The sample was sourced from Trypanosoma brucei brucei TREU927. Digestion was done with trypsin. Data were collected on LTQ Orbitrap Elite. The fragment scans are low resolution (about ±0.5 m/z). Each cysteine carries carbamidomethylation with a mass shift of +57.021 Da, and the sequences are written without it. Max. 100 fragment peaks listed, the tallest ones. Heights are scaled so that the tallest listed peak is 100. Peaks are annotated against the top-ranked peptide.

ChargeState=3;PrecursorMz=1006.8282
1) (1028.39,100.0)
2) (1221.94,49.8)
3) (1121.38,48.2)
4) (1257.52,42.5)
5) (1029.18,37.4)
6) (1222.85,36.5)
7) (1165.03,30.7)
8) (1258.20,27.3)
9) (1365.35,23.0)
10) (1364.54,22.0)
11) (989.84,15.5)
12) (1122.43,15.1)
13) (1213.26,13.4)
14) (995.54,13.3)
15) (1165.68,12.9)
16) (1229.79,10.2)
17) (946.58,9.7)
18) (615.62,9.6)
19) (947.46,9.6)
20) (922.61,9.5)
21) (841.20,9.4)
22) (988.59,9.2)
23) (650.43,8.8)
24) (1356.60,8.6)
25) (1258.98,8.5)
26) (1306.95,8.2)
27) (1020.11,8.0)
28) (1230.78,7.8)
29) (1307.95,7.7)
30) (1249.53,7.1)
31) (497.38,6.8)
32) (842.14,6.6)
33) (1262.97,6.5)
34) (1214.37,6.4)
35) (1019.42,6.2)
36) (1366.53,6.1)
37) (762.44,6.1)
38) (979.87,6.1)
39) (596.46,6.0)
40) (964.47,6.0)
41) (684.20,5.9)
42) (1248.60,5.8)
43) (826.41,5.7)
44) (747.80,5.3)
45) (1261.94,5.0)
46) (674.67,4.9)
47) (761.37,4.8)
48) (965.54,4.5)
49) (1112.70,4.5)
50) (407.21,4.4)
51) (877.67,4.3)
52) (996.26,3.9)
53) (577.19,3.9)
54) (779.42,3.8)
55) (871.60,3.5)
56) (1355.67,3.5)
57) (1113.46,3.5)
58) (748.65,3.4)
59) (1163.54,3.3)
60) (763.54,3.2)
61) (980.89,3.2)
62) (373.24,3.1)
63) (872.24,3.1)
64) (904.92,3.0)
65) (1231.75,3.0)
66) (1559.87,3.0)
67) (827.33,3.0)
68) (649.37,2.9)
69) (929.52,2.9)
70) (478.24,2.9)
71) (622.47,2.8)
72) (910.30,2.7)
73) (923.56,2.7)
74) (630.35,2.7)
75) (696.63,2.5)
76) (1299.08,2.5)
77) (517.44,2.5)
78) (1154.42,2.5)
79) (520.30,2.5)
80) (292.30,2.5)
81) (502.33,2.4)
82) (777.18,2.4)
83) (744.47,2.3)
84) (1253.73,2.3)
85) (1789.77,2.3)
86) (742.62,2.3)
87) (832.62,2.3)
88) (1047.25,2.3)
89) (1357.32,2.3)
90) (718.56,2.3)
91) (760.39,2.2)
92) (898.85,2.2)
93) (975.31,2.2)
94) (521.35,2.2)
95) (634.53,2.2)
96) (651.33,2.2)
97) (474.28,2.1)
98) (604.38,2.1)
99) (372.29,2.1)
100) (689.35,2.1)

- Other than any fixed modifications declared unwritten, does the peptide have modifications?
  No, none to report.

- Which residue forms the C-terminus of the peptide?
  R, that is, arginine.

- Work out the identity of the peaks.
  1028.39,y17++
1221.94,y20++
1121.38,y18++
1257.52,y21++
1165.03,y19++
1365.35,b23-H2O++
1364.54,y23++
1229.79,y11
946.58,y8
615.62,y15+++ or y11++
922.61,y15++
841.20,y14++
1306.95,y22++
1230.78,y11 isotope
497.38,y4
596.46,y5
964.47,b8
761.37,b7-NH3
965.54,b8 isotope
407.21,b3
577.19,b5
929.52,y8-NH3
292.30,b2
1789.77,b14
760.39,b7-H2O

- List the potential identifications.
  YQDVANSWPNYWQHPSVNHVVPKPR
Assignment confidence: 99%
Alternatives: none in contention

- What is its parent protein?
  Uncharacterized protein (Tb03.27F10.650, Q57WW5), residues 140 to 164.

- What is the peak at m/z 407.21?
  At m/z 407.21: b3, corresponding to the first 3 residues (YQD), charge 1+.